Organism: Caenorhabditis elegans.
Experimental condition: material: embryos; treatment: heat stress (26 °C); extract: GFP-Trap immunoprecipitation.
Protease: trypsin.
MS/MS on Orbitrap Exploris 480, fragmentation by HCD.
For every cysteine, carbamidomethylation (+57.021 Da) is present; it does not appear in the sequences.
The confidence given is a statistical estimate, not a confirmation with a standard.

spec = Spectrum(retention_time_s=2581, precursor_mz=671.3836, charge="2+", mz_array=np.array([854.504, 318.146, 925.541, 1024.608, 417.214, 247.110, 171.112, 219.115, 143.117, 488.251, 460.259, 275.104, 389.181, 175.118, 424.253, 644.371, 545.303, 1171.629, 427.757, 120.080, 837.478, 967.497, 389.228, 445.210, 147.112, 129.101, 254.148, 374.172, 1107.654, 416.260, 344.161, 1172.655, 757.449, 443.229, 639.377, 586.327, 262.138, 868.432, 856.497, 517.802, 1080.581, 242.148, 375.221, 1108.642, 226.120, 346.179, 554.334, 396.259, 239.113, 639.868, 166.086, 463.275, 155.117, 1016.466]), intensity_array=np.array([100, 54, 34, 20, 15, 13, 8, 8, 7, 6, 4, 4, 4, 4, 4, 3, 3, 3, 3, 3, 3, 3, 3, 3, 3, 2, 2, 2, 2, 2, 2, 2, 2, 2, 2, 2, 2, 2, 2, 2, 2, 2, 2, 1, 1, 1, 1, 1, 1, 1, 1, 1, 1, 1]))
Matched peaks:
a2: 143.12
b2: 171.11
y1: 175.12
internal VM(ox)-CO: 219.12
internal LQ: 242.15
internal VM(ox): 247.11
b3-CH4SO: 254.15
b3: 318.15
internal VM(ox)V: 346.18
y3: 416.26
b4: 417.21
b5-CH4SO: 424.25
y7++: 427.76
a5: 460.26
y8++: 463.28
b5: 488.25
y4: 545.30
y10++: 586.33
precursor-CH4SO++: 639.38
y5: 644.37
y6: 757.45
y7-NH3: 837.48
y7: 854.50
y8: 925.54
y9: 1024.61
Possible identities:
* AVM(ox)VAPIVELQR - confident, 99%
Mods: oxidation on M3; Molecular formula: C59H104N16O17S; Intensity explained: 84%; Bonds covered: 9 of 11; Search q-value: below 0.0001; Neutral mass: 1340.753 Da